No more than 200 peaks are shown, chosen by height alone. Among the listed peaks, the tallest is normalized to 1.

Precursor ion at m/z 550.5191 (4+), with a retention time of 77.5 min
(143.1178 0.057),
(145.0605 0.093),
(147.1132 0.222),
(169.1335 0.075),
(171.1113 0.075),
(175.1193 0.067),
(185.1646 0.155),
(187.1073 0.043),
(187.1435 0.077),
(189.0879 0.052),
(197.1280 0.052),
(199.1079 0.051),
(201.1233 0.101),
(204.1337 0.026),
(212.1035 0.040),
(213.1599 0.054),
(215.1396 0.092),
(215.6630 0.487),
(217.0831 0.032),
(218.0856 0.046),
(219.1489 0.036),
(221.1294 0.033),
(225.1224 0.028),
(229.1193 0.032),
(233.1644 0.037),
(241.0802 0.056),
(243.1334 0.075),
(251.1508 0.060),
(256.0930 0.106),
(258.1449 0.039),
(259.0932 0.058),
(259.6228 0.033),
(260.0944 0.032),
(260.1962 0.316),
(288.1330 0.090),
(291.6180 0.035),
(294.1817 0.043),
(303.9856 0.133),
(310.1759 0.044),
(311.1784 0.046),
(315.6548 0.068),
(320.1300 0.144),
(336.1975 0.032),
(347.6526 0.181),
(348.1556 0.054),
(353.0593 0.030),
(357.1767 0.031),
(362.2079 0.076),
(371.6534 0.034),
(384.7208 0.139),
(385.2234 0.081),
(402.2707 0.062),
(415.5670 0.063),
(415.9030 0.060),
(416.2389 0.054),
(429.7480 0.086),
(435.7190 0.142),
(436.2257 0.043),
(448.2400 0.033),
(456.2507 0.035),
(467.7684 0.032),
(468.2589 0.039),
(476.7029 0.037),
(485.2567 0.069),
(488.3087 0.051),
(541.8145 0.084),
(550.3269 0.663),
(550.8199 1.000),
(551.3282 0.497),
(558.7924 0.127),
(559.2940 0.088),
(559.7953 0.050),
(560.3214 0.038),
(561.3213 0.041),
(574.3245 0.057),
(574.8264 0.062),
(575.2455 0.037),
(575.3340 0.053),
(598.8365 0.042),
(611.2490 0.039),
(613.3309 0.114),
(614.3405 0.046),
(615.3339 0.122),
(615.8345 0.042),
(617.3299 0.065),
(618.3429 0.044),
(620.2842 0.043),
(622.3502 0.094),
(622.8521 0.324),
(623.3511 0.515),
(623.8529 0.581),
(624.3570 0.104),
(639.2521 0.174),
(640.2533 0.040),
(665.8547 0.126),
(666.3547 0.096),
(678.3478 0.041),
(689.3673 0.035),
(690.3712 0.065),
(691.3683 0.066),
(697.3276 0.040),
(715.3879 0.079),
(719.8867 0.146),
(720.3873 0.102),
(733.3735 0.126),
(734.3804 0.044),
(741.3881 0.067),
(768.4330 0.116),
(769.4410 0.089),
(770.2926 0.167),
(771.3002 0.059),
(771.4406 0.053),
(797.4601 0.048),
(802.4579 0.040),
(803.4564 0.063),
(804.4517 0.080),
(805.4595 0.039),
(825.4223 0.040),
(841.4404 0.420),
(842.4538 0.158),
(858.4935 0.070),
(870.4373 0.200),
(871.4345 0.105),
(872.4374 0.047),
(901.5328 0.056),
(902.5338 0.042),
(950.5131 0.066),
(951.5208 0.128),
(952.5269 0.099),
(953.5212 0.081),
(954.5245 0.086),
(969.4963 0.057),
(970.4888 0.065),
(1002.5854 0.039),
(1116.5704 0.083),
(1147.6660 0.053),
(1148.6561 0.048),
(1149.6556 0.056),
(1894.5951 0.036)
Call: PAHEM(+15.99)GMVTIFVHDTDAALK
Conf.: 80%
Alternatives: P(+15.99)AHEMGMVTIFVHDTDAALK [15%]
Protein: Epoxide hydrolase 2 (EPHX2, F6QS88); Organism: Bos taurus; Precursor neutral mass: 2198.047 Da
Matched peaks for the leading candidate: 260.1962 is y2, 147.1132 is y1, 870.4373 is y8, 639.2521 is b6, 770.2926 is b7, 320.1300 is b6(2+), 435.7190 is y8(2+), 558.7924 is y10(2+), 733.3735 is y7, 665.8547 is y12(2+), 615.3339 is y11(2+), 871.4345 is y8 M+1, 666.3547 is y12(2+) M+1, 559.2940 is y10(2+) M+1, 1116.5704 is y10, 715.3879 is y13(2+), 362.2079 is int TIF, 485.2567 is y9(2+), 402.2707 is y4, 771.3002 is b7 M+1, 969.4963 is y9, 559.7953 is y10(2+) M+2, 872.4374 is y8 M+2, 618.3429 is y6, 734.3804 is y7 M+1, 615.8345 is y11(2+) M+1, 640.2533 is b6 M+1, 476.7029 is b9-H2O(2+), 291.6180 is b5(2+)

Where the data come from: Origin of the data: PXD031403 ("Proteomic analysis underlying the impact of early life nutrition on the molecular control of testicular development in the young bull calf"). The sample originates from Bos taurus. Recorded for this sample: material: testes parenchyma. For digestion, trypsin was used. The instrument in this experiment was Q Exactive; ions were fragmented by HCD.